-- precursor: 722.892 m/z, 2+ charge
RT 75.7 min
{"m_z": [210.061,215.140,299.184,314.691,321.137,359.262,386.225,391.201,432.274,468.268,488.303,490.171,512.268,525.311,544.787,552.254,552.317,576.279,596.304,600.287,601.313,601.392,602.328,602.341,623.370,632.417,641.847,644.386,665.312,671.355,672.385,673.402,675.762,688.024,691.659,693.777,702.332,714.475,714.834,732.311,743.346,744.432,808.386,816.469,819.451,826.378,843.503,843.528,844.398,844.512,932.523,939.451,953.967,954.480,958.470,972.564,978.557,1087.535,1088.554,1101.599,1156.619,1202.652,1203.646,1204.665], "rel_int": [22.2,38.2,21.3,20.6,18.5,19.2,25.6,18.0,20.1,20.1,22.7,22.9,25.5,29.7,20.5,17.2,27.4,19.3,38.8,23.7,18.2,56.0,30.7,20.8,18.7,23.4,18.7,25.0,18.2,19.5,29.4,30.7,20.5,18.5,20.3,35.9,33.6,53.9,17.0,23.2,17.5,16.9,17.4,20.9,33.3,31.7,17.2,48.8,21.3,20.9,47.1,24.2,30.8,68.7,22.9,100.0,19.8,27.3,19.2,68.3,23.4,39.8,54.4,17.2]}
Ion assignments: 359.26 = y(3); 488.30 = y(4); 601.39 = y(5); 714.48 = y(6); 843.53 = y(7); 972.56 = y(8); 1101.60 = y(9); 1202.65 = y(10); 844.40 = b(7); 826.38 = b(7)-H2O; 939.45 = b(8)-H2O; 215.14 = a(2); 1203.65 = y(10) isotope
Possible sequences:
#1 EITEEELIEIVK, probability 99%
PTMs: none
Monoisotopic mass: 1443.7708 Da
Share of listed intensity explained: 32%
Observed mass: 1443.769 Da

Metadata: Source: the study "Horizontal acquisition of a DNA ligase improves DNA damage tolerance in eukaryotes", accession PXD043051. The sample comes from Adineta vaga. Conditions of this sample: material: whole animal soluble protein extract. Protease used: trypsin. Instrument | timsTOF Pro.